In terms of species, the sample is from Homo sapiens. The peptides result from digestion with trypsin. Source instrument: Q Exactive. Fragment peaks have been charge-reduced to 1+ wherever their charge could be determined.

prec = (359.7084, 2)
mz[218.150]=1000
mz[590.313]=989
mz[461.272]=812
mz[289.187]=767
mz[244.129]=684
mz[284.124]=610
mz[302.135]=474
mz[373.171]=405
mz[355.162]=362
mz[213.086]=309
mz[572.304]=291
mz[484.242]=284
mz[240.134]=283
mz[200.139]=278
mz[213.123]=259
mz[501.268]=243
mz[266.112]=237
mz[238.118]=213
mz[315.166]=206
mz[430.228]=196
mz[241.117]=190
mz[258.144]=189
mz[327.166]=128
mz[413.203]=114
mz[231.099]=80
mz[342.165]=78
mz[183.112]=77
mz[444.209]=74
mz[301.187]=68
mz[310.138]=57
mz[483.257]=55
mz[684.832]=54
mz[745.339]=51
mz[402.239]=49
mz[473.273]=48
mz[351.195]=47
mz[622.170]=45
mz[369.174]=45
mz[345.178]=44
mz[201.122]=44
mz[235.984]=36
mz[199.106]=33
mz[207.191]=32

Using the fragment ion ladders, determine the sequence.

Neutral mass 717.402 Da (precursor m/z 359.7084, 2+).

We read the y series from the C-terminus, starting from water plus a proton (19.018):
y2 218.150: +199.132 = a gap that fits A + K (order open)
y3 289.187: +71.037 = A
y5 461.272: +172.085 = a gap that fits A + T (order open)
y6 590.313: +129.041 = E
Last y ion to MH+: 128.10 = K

b fragments, read from the N-terminus, starting with one proton (1.007):
b2 258.144: +257.137 = a gap that fits E + K, or R + T (order open)
b4 430.228: +172.084 = a gap that fits A + T (order open)
b5 501.268: +71.040 = A
b6 572.304: +71.036 = A
Subtract the last b ion from the whole peptide (MH+, less water): 128.09 = K

So far the sequence reads KE[172.084]AAK, with masses in place of the unread parts.

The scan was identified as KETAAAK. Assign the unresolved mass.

- TA: calculated 172.085, observed 172.084
Whole peptide: calculated 717.402 Da, measured 717.402.

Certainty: 95%
Fragment ions: 200.14: y2-H2O; 201.12: y2-NH3; 213.09: ET-H2O internal; 218.15: y2; 231.10: ET internal; 240.13: b2-H2O; 241.12: b2-NH3; 244.13: TAA internal; 258.14: b2; 284.12: ETA-H2O internal; 289.19: y3; 302.14: ETA internal; 315.17: TAAA internal; 342.17: b3-NH3; 351.20: parent-NH3²⁺; 373.17: ETAA internal; 413.20: b4-NH3; 430.23: b4; 461.27: y5; 473.27: a5; 483.26: b5-H2O; 484.24: b5-NH3; 501.27: b5; 572.30: b6; 590.31: y6